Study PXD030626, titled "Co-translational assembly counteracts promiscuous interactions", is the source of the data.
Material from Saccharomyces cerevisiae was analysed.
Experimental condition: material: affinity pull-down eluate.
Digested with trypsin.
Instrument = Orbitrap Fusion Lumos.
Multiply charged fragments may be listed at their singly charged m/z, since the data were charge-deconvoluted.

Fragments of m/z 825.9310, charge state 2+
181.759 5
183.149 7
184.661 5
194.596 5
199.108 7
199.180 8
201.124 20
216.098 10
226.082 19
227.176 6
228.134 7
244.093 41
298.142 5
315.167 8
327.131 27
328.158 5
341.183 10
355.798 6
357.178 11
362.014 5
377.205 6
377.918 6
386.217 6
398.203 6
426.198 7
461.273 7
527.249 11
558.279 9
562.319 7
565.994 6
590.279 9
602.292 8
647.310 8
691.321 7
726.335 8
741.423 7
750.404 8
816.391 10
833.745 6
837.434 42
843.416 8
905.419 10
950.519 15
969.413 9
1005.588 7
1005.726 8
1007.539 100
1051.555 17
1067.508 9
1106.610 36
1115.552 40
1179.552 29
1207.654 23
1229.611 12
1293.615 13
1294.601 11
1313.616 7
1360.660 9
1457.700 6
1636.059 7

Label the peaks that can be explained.
461.273 = y4; 562.319 = y5; 750.404 = y7; 837.434 = y8; 950.519 = y9; 1007.539 = y10; 1106.610 = y11; 1207.654 = y12; 201.124 = b2; 315.167 = b3; 298.142 = b3-17; 426.198 = b4-18; 527.249 = b5-18; 357.178 = INE internal

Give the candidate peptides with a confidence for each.
SINETVGLSSTTNTVK
Match confidence: very high

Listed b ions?
b2 and b3.

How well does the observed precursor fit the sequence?
Since the calculated m/z is 825.9309, the error works out to +0.2 ppm.